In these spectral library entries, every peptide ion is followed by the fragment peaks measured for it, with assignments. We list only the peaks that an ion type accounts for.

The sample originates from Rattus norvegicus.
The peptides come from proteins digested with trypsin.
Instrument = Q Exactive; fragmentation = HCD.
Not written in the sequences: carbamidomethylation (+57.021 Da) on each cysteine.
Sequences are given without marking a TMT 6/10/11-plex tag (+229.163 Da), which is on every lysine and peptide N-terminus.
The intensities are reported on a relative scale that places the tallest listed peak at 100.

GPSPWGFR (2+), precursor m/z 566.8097
120.081[65] F immonium
158.092[56] y1-NH3+
175.119[93] y1+
230.170[100] tag ion
256.145[24] int(PW-CO)
259.196[19] a1+
284.139[9] int(PW)
287.192[32] b1+
305.160[9] y2-NH3+
362.181[10] y3-NH3+
443.282[32] a3+
453.265[9] b3-H2O+
471.276[93] b3+
645.313[23] y5-NH3+
662.339[29] y5+
726.411[35] a5+
754.404[23] b5+
811.431[41] b6+
How sure: 0.95

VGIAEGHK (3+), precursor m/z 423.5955
102.055[13] E immonium
110.071[52] H immonium
167.093[9] int(GH-CO)
195.087[7] int(GH)
201.086[3] int(AE)
230.170[53] tag ion
257.170[45] y2++
285.681[11] y3++
301.243[8] a1+
329.238[13] b1+
341.196[5] y4-H2O++
359.248[3] y1-NH3+
376.275[100] y1+
386.259[55] b2+
471.348[29] a3+
499.343[61] b3+
513.334[19] y2+
542.386[7] a4+
570.380[33] b4+
671.428[9] a5+
681.387[4] y4-H2O+
699.423[20] b5+
756.444[19] b6+
770.436[5] y5+
How sure: 0.99